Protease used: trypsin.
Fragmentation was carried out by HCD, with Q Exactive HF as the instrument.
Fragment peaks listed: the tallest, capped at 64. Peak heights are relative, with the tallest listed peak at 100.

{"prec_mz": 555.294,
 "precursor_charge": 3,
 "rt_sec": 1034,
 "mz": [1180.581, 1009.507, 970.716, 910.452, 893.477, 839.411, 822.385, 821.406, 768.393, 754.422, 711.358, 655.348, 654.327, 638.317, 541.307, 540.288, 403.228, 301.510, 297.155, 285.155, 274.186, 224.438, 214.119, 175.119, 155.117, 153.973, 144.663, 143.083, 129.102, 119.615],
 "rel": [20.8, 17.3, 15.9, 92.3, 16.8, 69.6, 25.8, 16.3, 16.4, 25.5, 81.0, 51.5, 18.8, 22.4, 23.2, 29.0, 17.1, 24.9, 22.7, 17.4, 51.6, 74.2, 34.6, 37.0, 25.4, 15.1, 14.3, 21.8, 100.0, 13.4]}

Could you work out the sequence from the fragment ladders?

In neutral form, the 3+ precursor at m/z 555.294 has a mass of 1662.860 Da.

The y ions, taken from the C-terminus, build up from water plus a proton (19.018):
y1 175.119: +156.101 = R
y2 274.186: +99.067 = V
y3 403.228: +129.042 = E
y4 540.288: +137.060 = H
y5 654.327: +114.039 = N
y6 711.358: +57.031 = G
y7 839.411: +128.053 = Q
y8 910.452: +71.041 = A
y9 1009.507: +99.055 = V
y11 1180.581: +171.074 = a gap that may be G + N (this step gives no order)
Going from the last y ion to the whole peptide (MH+): 483.29 = residues left unassigned

Take a proton (1.007) as the start and read the b series from the N-terminus:
b 541.307: +540.300 = residues left unassigned
b 655.348: +114.041 = N
b 754.422: +99.074 = V

b 541.307 plus y 1180.581 differs from the neutral mass plus two protons by 57.01 = G

So far the sequence reads [gap 483.29]GNVAQGNHEVR, with masses in place of the unread parts.

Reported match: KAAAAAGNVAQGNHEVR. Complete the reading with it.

KAAAAA accounts for the 483.29 gap (calc. 483.281).
The whole peptide comes to 1662.855 Da, against 1662.860 measured.

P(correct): 99%
Peak assignments:
ion	m/z
AA internal	143.083
y1	175.119
NV internal	214.119
y2	274.186
NVA internal	285.155
y3	403.228
y4	540.288
b7	541.307
b8-NH3	638.317
y5	654.327
b8	655.348
y6	711.358
b9	754.422
y16 2+	768.393
y7-H2O	821.406
y7-NH3	822.385
y7	839.411
y8	910.452
y9	1009.507
y11	1180.581